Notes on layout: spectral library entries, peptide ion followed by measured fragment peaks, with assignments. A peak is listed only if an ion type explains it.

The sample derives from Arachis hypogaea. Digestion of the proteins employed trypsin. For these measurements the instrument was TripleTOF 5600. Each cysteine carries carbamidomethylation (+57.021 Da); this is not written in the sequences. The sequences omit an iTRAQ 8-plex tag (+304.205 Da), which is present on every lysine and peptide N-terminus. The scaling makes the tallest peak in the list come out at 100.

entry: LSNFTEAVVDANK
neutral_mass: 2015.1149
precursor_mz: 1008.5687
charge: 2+
mass_to_charge: [418.303,451.323,619.375,751.422,766.442,850.489,996.521,1000.069,1020.608,1067.570,1265.696,1380.711]
ab: [100.00,85.08,39.40,60.08,60.68,64.54,45.07,36.04,46.01,99.50,49.75,66.08]
annotation: ["b1","y1","b3","y4","b4","y5","b6","parent-NH3++","y7","b7","b9","b10"]
Match confidence: confident